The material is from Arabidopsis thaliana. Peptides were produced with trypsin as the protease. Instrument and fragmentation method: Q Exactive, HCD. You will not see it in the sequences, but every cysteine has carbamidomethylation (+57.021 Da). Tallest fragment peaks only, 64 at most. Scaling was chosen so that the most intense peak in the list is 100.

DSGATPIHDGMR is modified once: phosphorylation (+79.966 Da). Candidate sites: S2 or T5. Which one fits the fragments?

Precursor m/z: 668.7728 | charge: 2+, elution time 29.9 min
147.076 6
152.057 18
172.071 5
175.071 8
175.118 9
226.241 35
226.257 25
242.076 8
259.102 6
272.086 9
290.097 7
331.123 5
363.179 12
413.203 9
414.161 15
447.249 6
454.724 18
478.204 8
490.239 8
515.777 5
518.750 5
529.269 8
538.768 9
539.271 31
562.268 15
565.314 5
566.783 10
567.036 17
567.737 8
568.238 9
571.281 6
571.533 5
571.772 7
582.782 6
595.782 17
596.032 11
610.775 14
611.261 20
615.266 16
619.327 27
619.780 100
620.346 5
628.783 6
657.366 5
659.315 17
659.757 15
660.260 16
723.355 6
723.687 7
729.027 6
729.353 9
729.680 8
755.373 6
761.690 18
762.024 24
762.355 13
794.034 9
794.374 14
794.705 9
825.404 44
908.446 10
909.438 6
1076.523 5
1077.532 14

Supporting ion data: b4+ at 331.123 and y10++ at 567.737. Fit: T5, not S2. Position of the modification: T5. Written out: DSGAT[+79.9663]PIHDGMR.

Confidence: 99%
Ion assignments: 175.12 (y1+), 363.18 (y3+), 478.20 (y4+), 615.27 (y5+), 825.40 (y7+), 413.20 (y7++), 567.74 (y10++), 611.26 (y11++), 331.12 (b4+), 908.45 (y8-H3PO4+), 454.72 (y8-H3PO4++), 490.24 (y9-H3PO4++), 518.75 (y10-H3PO4++), 562.27 (y11-H3PO4++), 242.08 (b3-H2O+), 414.16 (b5-H3PO4+), 175.07 (a2+), 619.78 (parent-H3PO4++), 659.76 (parent-H2O++), 660.26 (parent-NH3++), 568.24 (y10++ iso1)